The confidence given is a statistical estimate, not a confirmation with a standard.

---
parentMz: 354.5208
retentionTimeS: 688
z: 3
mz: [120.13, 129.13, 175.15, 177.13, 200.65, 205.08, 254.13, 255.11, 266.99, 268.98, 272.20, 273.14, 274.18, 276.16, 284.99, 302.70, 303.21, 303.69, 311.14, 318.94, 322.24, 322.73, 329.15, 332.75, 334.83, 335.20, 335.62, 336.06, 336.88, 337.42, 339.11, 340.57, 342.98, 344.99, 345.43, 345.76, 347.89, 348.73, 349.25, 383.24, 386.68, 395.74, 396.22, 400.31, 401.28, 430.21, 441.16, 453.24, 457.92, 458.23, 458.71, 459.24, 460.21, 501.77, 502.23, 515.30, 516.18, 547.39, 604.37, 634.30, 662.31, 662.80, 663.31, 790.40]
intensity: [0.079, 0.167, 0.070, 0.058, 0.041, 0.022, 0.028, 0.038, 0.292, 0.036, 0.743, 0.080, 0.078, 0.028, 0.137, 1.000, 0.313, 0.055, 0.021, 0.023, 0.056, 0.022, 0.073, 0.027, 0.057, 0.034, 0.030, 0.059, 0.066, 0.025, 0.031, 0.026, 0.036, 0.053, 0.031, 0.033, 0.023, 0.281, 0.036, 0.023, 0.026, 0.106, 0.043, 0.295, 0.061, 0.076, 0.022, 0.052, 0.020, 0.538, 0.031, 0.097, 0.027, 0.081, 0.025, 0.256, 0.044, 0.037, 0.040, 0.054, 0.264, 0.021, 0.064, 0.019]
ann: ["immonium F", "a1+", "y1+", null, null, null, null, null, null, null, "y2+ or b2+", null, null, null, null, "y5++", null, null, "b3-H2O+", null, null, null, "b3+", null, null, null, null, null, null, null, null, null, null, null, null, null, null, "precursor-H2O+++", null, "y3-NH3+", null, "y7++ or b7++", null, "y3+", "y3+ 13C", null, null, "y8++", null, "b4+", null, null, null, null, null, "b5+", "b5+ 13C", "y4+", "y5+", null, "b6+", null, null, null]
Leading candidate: RDGEGFKPR, almost certain
Modifications: none
Theoretical neutral mass: 1060.5414 Da
Matched intensity: 63%
Cleavages seen: 6 of 8
Measured neutral mass: 1060.541 Da
Order not shown by the fragments: D2-G3, K7-P8

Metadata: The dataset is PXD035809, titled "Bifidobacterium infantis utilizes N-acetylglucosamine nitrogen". Species in the dataset: Bifidobacterium longum subsp. infantis and Bifidobacterium longum subsp. infantis ATCC 15697 = JCM 1222 = DSM 20088. Conditions of this sample: strain: ATCC 15697 (UMA 272); material: cells; medium: modified MRS with L-cysteine 0.03% only; time: mid-exponential phase. Protease used: trypsin. The instrument in this experiment was Orbitrap Fusion. Fragment masses are of low resolution, good to about 0.5 m/z.